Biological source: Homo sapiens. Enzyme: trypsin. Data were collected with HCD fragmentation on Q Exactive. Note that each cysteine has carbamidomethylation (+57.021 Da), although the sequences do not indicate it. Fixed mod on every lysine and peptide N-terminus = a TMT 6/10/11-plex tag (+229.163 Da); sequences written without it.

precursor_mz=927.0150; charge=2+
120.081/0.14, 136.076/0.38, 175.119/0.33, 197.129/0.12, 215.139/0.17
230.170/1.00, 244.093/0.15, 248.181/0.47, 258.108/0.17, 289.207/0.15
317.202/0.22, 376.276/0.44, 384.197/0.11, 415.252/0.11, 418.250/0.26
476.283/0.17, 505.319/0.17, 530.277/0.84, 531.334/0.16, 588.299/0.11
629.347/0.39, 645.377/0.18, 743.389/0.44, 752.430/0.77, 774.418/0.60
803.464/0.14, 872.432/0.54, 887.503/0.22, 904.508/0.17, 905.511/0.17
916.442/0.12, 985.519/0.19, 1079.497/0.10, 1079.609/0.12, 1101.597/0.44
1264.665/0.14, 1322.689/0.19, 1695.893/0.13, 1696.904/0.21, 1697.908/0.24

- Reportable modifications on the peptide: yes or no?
  Nope.

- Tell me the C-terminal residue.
  The residue is arginine (R).

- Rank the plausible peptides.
  1. STLNELVDYITISR, probability 99%

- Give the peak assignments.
  136.08  imm(Y)
175.12  y1+
230.17  cleaved tag
289.21  a1+
317.20  b1+
415.25  int(ITIS)
418.25  b2+
476.28  y4+
531.33  b3+
645.38  b4+
752.43  y6+
774.42  b5+
887.50  b6+
1079.61  y9+
1101.60  b8+
1264.67  b9+
1322.69  y11+

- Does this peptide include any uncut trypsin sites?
  None.

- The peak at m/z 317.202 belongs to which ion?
  The signal at m/z 317.202 is annotated b1+: the first residue (S), charge 1+.

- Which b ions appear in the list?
  b1, b2, b3, b4, b5, b6, b8 and b9.